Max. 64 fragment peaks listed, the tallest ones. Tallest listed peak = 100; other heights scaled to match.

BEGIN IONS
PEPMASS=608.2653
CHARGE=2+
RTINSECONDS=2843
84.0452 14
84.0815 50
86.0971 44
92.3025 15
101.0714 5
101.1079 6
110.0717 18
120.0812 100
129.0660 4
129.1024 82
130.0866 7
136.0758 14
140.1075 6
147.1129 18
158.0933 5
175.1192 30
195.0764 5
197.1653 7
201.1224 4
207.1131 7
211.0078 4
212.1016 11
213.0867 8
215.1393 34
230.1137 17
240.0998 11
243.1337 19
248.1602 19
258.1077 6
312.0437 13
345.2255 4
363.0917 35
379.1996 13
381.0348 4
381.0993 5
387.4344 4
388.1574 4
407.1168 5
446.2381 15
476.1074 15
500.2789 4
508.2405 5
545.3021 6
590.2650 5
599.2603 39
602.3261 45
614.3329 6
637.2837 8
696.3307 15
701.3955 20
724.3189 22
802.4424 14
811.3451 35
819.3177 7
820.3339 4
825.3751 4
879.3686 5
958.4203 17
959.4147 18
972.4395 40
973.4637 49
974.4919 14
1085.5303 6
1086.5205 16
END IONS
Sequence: QEFSSEEMTK
Match confidence: 99%
Calculated monoisotopic mass: 1214.5125 Da
Error: +2.9 ppm
Explained intensity: 44%
Order not shown by the fragments: Q1-E2
Labelled peaks:
* 84.0452 = imm. E-18
* 84.0815 = imm. K-17
* 101.0714 = a1
* 101.1079 = imm. K
* 120.0812 = imm. F
* 129.1024 = y1-18
* 130.0866 = y1-17
* 147.1129 = y1
* 230.1137 = a2
* 240.0998 = b2-18
* 248.1602 = y2
* 258.1077 = b2
* 379.1996 = y3
* 388.1574 = b3-17
* 508.2405 = y4
* 599.2603 = parent-18^2
* 637.2837 = y5
* 724.3189 = y6
* 811.3451 = y7
* 819.3177 = b7-18
* 958.4203 = y8
Looks chimeric with: LEGNTVGVEAAR [z=2] - y1 175.1192, b2 243.1337, y4 446.2381, y5 545.3021, y6 602.3261, y7 701.3955, y8 802.4424

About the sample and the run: Source species: Mus musculus. Ten commonly used mouse syngeneic tumor models were characterised by proteomics, alongside genomics and transcriptomics, to compare them with human tumors for immuno-oncology model selection. Cells grown in vitro and tumors grown in immunocompetent strain-matched mice were split into membrane-enriched and soluble fractions. These runs are membrane fractions, one per model. Sample conditions: strain: CT26; tumor type: colorectal cancer; extract: membrane-enriched fraction. The enzyme used for digestion was trypsin. Mass spectrometer: Q Exactive. Fragmentation method: HCD.